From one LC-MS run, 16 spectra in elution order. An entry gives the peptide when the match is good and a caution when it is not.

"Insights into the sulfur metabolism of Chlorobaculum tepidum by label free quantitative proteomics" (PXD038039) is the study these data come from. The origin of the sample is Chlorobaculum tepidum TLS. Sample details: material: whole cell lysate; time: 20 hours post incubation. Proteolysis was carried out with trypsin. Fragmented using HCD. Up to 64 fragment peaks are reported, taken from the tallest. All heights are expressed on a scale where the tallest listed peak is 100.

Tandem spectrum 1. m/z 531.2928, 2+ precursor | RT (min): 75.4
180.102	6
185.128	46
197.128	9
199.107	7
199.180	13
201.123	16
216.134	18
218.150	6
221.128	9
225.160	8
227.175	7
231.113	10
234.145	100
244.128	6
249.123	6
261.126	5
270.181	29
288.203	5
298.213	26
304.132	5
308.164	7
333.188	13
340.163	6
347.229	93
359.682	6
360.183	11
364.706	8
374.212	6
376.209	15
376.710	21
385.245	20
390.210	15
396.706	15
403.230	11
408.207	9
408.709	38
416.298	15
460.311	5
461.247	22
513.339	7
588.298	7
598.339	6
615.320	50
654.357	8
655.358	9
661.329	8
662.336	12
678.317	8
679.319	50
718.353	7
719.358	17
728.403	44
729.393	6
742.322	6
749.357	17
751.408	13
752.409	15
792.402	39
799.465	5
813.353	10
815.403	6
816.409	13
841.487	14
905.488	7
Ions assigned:
y3 390.210
y4 461.247
y6 679.319
y6^2+ 340.163
y7 792.402
y7^2+ 396.706
y8 905.488
b3 270.181
y6-CH4SO 615.320
y6-CH4SO^2+ 308.164
y7-CH4SO 728.403
y7-CH4SO^2+ 364.706
y8-CH4SO 841.487
Interpretation: GVILM[Oxidation]AATNR
Est. probability: 99%
Runners-up: none in contention

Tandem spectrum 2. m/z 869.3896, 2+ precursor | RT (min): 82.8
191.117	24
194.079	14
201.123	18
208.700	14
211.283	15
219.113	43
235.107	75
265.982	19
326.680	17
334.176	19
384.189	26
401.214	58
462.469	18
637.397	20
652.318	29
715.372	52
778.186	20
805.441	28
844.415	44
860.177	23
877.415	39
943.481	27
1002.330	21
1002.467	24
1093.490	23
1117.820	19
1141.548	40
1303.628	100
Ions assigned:
y3 401.214
y7 715.372
y8 844.415
y9 943.481
b2 219.113
y3-NH3 384.189
y11-CH4SO 1141.548
a2 191.117
Interpretation: FAADQDM[Oxidation]VEGSGLPER
Est. probability: 90%
Runners-up: none in contention

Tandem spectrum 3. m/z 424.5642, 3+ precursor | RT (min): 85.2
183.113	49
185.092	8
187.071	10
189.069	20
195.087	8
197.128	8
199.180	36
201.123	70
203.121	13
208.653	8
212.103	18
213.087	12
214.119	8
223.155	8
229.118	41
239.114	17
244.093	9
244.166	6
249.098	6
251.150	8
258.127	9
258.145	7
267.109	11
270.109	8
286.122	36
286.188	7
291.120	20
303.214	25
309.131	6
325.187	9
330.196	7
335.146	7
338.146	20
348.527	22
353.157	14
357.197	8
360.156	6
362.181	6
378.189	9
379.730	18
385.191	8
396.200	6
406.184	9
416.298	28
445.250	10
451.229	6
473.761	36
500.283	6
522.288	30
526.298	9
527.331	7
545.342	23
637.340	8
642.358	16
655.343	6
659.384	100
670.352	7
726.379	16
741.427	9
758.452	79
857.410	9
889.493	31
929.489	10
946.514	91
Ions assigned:
y2 303.214
y3 416.298
y3^2+ 208.653
y4 545.342
y5 659.384
y5^2+ 330.196
y6 758.452
y6^2+ 379.730
y7 889.493
y7^2+ 445.250
y8 946.514
y8^2+ 473.761
y9^2+ 522.288
y9^3+ 348.527
b2 229.118
y2-NH3 286.188
y4-H2O 527.331
y5-NH3 642.358
y6-NH3 741.427
y8-NH3 929.489
a2 201.123
int. DP-CO 185.092
int. GM 189.069
int. DP 213.087
int. VN 214.119
int. NE 244.093
int. DPG 270.109
int. PGM 286.122
int. PGMV 385.191
Interpretation: LDPGMVNELKR
Est. probability: 99%
Runners-up: none in contention

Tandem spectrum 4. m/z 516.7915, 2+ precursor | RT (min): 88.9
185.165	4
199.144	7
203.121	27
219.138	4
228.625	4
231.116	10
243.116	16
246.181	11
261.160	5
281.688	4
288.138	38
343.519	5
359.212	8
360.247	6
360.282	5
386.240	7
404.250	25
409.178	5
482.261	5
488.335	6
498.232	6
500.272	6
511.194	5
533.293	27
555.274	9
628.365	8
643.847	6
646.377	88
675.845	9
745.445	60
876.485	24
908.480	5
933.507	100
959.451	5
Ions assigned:
y2 246.181
y4 404.250
y5 533.293
y6 646.377
y7 745.445
y8 876.485
y9 933.507
b3 288.138
y4-H2O 386.240
y6-H2O 628.365
int. MV-CO 203.121
int. MV 231.116
Interpretation: VGMVLEGTVK
Est. probability: 99%
Runners-up: none in contention

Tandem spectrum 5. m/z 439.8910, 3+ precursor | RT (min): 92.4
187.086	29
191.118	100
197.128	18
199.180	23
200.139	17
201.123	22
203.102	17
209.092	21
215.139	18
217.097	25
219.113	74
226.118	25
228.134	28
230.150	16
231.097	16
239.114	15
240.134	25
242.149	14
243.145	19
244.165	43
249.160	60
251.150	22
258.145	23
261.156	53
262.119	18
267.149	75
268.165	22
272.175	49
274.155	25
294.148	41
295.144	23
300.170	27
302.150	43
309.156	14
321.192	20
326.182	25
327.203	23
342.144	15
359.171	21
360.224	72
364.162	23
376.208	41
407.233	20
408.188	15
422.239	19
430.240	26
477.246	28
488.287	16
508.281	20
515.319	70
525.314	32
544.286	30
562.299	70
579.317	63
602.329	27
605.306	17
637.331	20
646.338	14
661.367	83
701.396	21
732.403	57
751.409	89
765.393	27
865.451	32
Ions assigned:
y4 525.314
y6 751.409
y6^2+ 376.208
y7 865.451
y2-NH3 258.145
y4-NH3 508.281
y5-NH3 637.331
Interpretation: SAFFNPEHLQK
Est. probability: 90%
Runners-up: none in contention

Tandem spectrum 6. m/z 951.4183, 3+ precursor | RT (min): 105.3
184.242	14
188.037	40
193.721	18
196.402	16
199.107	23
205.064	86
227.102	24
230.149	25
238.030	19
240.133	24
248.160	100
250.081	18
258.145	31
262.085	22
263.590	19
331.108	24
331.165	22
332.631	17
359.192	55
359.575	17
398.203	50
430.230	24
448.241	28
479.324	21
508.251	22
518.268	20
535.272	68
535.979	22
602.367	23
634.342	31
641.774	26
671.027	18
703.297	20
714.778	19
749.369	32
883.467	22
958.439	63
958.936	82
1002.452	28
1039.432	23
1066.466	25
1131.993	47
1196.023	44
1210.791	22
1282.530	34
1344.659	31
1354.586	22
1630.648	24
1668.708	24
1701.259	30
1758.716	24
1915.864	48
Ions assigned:
y2 248.160
y4 448.241
y5 535.272
y6 634.342
y7 749.369
y17 1915.864
y17^2+ 958.439
y19^2+ 1066.466
y20^2+ 1131.993
y22^2+ 1196.023
b2 205.064
b3 262.085
y2-H2O 230.149
y3-H2O 359.192
y4-H2O 430.230
b4-H2O 331.108
b5-CH4SO 398.203
b8-H2O 703.297
int. EP-CO 199.107
int. EP 227.102
int. GSL-H2O 240.133
int. GSL 258.145
y17^2+ isotope 958.936
Interpretation: GM[Oxidation]GSLGAMSEPEGSSDRYFQDVSAETK
Est. probability: 90%
Runners-up: none in contention

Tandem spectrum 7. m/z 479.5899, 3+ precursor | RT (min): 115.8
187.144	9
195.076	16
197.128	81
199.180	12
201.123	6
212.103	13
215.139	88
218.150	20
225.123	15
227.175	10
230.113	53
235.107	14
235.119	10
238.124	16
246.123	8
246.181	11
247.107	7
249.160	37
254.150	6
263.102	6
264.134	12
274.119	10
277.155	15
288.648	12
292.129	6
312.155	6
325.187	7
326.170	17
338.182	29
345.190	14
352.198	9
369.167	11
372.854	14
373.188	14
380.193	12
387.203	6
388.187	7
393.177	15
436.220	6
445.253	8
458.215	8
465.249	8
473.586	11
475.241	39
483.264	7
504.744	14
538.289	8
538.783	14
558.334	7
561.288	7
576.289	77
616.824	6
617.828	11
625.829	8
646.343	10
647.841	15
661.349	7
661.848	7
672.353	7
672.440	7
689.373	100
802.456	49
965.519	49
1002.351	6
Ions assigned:
y2 338.182
y3 475.241
y3^2+ 238.124
y4 576.289
y4^2+ 288.648
y5 689.373
y5^2+ 345.190
y6 802.456
y7 965.519
y7^2+ 483.264
y3-NH3 458.215
y5-NH3 672.353
y8-H2O^2+ 538.289
y8-NH3^2+ 538.783
b2-H2O 225.123
b3-H2O 326.170
a2 215.139
parent-H2O^3+ 473.586
int. IL-CO 199.180
int. TQ-H2O 212.103
int. IL 227.175
int. TQ 230.113
int. YI-CO 249.160
int. QY-CO 264.134
int. YI 277.155
int. QY 292.129
int. LTH 352.198
int. TQY 393.177
Interpretation: EITQYILTHYR
Est. probability: 99%
Runners-up: none in contention

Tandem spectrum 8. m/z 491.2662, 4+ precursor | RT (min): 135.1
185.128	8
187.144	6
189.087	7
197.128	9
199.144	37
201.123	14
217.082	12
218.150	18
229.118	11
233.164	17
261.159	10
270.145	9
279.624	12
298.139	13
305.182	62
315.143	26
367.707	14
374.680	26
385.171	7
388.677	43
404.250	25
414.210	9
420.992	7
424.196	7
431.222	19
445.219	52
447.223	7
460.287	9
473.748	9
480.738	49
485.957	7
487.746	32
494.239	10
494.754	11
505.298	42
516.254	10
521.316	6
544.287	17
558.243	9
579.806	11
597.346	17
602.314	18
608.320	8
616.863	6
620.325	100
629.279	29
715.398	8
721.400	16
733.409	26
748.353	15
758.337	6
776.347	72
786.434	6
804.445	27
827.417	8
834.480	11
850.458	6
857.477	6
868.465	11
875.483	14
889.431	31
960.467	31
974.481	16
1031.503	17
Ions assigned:
y2 218.150
y3 305.182
y4 404.250
y5 505.298
y6 620.325
y7 733.409
y8 804.445
y9 875.483
b2 199.144
b8 827.417
b8^2+ 414.210
b9 974.481
b9^2+ 487.746
b10^2+ 544.287
b11^2+ 579.806
y2-NH3 201.123
y6-H2O 602.314
y7-H2O 715.398
y8-H2O 786.434
y9-H2O 857.477
int. LA 185.128
int. DT-CO 189.087
int. VP 197.128
int. DT 217.082
int. ID 229.118
int. FL-CO 233.164
int. FL 261.159
int. DAFL 447.223
int. PAHHD 558.243
int. PAHHDA 629.279
Interpretation: VVPAHHDAFLAAIDTVSAK
Est. probability: 99%
Runners-up: none in contention

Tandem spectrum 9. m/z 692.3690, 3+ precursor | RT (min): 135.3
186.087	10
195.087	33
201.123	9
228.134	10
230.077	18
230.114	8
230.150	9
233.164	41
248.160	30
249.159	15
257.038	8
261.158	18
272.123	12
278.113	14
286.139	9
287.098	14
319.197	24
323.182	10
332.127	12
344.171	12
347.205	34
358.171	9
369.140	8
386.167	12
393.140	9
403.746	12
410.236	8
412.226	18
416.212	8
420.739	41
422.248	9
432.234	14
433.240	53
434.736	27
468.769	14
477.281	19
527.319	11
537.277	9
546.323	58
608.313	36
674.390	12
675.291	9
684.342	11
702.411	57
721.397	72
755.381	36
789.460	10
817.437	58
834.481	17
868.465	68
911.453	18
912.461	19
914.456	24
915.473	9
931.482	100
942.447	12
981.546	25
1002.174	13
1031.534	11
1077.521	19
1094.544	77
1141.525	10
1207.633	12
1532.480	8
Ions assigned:
y2 248.160
y3 319.197
y4 433.240
y5 546.323
y7 702.411
y8 817.437
y9 931.482
y10 1094.544
y11 1207.633
b2 195.087
b3 323.182
b4 422.248
b5 537.277
b6 608.313
b7 721.397
b8 868.465
b8^2+ 434.736
b9 981.546
y2-H2O 230.150
y4-NH3 416.212
y10-NH3 1077.521
int. NA 186.087
int. IN 228.134
int. ND 230.077
int. IF-CO 233.164
int. IF 261.158
int. DGV 272.123
int. YN 278.113
int. VDA 286.139
int. NDG 287.098
int. NDGV 386.167
int. YND 393.140
Interpretation: GHKVDAIFLYNDGVINATK
Est. probability: 99%
Runners-up: none in contention

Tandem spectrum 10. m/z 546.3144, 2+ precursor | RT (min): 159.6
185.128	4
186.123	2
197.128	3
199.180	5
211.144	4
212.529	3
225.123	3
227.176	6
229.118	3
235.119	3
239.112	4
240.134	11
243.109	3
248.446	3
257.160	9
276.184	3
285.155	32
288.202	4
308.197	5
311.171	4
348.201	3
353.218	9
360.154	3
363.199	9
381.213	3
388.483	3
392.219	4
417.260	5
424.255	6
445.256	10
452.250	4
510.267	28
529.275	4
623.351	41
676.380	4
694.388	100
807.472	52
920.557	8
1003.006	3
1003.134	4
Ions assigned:
y3 363.199
y4 510.267
y5 623.351
y6 694.388
y7 807.472
y8 920.557
b3 285.155
y6-H2O 676.380
b4-NH3 381.213
b5-NH3 452.250
a3 257.160
int. LA 185.128
int. LL-CO 199.180
int. LL 227.176
Interpretation: GNLLALFTSR
Est. probability: 99%
Runners-up: none in contention

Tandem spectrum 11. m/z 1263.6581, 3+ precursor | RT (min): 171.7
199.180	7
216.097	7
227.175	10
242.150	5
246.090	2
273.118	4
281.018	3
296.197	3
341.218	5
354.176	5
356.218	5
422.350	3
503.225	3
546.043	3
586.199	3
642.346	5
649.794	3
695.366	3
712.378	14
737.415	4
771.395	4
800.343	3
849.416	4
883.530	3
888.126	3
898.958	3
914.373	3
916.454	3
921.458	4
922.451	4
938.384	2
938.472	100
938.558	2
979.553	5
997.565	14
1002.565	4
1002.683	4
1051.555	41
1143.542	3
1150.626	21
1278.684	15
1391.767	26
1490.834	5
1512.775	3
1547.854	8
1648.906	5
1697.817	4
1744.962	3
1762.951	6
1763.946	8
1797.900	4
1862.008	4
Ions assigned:
y6 712.378
y8 938.472
y9 1051.555
y10 1150.626
y11 1278.684
y12 1391.767
y13 1490.834
y14 1547.854
y15 1648.906
y16 1762.951
y17 1862.008
b2 227.175
b3 356.218
b6 642.346
b8 883.530
b9 997.565
b16 1697.817
b16^2+ 849.416
b17^2+ 898.958
b7-H2O 737.415
b9-H2O 979.553
a2 199.180
int. QS 216.097
int. LQ 242.150
int. SGQ 273.118
int. VLQ 341.218
y16 isotope 1763.946
Interpretation: IIEAQSLKNPDSESGQVMVNTGVLQVIPEGYGFLR
Est. probability: 99%
Runners-up: none in contention

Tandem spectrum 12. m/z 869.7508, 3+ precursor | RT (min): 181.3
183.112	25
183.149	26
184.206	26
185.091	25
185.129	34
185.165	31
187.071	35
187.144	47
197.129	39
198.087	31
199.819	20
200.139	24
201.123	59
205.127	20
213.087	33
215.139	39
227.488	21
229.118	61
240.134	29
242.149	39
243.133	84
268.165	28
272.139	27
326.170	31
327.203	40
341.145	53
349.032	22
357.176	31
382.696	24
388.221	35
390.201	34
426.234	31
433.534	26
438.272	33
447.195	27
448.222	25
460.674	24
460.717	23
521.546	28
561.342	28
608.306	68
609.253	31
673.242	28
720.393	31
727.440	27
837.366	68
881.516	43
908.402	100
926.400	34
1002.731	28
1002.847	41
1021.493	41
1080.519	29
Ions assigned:
y5 609.253
y7 837.366
y8 908.402
y9 1021.493
b2 229.118
b3 326.170
a2 201.123
int. DPAG 341.145
int. AGDI 357.176
Interpretation: IDPAGDIATIETELM[Oxidation]LADLDSMEK
Est. probability: 90%
Runners-up: none in contention

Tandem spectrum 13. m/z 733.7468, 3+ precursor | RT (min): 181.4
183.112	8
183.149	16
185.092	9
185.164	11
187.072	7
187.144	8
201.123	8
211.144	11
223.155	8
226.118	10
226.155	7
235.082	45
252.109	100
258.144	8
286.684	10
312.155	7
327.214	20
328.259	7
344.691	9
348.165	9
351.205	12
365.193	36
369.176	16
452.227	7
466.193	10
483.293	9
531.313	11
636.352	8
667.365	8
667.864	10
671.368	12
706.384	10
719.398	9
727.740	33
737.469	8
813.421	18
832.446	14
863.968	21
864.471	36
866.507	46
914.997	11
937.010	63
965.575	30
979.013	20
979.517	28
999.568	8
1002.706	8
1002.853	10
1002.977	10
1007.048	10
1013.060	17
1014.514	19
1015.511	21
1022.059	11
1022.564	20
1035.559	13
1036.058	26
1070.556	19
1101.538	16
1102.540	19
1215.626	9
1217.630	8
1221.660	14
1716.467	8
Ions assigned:
y4^2+ 286.684
y5^2+ 351.205
y11^2+ 667.365
y16^2+ 937.010
b3 327.214
b7 737.469
b8 866.507
b9 965.575
b9^2+ 483.293
b18^2+ 1013.060
y6-NH3 813.421
y9-NH3 1070.556
y10-NH3 1217.630
parent-H2O^3+ 727.740
int. GTV 258.144
y11^2+ isotope 667.864
Interpretation: AVRPILSEVFGTVEEQLRR
Est. probability: 90%
Runners-up: none in contention

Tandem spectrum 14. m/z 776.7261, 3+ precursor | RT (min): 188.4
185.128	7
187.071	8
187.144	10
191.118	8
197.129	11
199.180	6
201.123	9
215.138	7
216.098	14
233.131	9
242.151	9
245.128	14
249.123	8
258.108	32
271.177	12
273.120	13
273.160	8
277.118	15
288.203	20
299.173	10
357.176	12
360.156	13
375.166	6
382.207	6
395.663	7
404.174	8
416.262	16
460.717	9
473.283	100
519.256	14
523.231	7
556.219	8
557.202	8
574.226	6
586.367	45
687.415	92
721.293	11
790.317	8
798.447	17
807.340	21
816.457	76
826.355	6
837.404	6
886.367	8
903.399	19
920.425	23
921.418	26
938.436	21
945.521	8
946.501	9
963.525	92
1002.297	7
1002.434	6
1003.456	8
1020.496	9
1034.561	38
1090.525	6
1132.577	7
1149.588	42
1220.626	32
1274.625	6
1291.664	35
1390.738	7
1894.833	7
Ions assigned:
y2 288.203
y3 416.262
y4 473.283
y5 586.367
y6 687.415
y7 816.457
y8 963.525
y9 1034.561
y10 1149.588
y11 1220.626
y12 1291.664
y13 1390.738
b2 216.098
b3 273.120
b9 938.436
y2-NH3 271.177
y7-H2O 798.447
y8-H2O 945.521
y8-NH3 946.501
y12-NH3 1274.625
b6-NH3 574.226
b7-NH3 721.293
b8-H2O 807.340
b9-H2O 920.425
b9-NH3 921.418
b11-H2O 1090.525
int. AD 187.071
int. TL-CO 187.144
int. TL-H2O 197.129
int. SI 201.123
int. TL 215.138
int. QL 242.151
int. FE-CO 249.123
int. AAD 258.108
int. FE 277.118
int. LGQ 299.173
int. VAAD 357.176
Interpretation: TNGFGNFSIVAADAFETLGQLR
Est. probability: 99%
Runners-up: none in contention

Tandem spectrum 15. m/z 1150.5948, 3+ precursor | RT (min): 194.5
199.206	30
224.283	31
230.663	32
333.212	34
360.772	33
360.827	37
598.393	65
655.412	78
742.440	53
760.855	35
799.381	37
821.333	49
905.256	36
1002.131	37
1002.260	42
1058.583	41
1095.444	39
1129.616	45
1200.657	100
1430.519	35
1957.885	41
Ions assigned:
y6 598.393
y7 655.412
y8 742.440
y11 1058.583
y12 1129.616
y13 1200.657
b7 821.333
Interpretation: TFQAEDEIAGILTSIGAAYGGALAATNTSGPGLALK
Est. probability: 60%
Runners-up: anything else (prob. 40%)

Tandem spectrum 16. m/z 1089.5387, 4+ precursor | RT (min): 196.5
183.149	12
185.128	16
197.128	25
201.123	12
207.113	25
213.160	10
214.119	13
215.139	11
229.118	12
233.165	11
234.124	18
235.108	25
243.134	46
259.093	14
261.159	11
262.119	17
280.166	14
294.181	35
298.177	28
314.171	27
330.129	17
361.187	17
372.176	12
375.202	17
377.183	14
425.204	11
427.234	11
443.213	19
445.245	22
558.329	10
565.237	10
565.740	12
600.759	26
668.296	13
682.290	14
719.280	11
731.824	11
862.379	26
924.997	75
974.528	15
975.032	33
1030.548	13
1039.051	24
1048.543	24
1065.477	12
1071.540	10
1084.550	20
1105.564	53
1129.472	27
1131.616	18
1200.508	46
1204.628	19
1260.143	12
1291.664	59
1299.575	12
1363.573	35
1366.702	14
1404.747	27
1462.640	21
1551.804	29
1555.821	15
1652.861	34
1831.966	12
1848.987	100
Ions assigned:
y2 294.181
y3^2+ 197.128
y9 1048.543
y10 1105.564
y11 1204.628
y12 1291.664
y13 1404.747
y14 1551.804
y15 1652.861
y17 1848.987
y17^2+ 924.997
y18^2+ 974.528
y19^2+ 1039.051
y23^2+ 1260.143
b2 235.108
b6 719.280
b10 1129.472
b10^2+ 565.237
b11 1200.508
b11^2+ 600.759
b12 1363.573
b12^2+ 682.290
b13 1462.640
b13^2+ 731.824
b15^2+ 862.379
y17-NH3 1831.966
b10-CH4SO 1065.477
b12-CH4SO 1299.575
a2 207.113
int. AL 185.128
int. VT 201.123
int. VN 214.119
int. LE-CO 215.139
int. EV 229.118
int. FL-CO 233.165
int. NF-CO 234.124
int. LE 243.134
int. EE 259.093
int. FL 261.159
int. NF 262.119
int. PVT-H2O 280.166
int. PVT 298.177
int. EAL 314.171
int. EEA 330.129
int. VNF 361.187
int. LEE 372.176
int. NFL 375.202
int. YVN 377.183
int. LEEA 443.213
int. PVTF 445.245
int. PVTFI 558.329
b10^2+ isotope 565.740
y18^2+ isotope 975.032
Interpretation: SFAEM[Oxidation]HPNAQAYVNFLEEALEVPVTFISVGPGRDETVFK
Est. probability: 99%
Runners-up: none in contention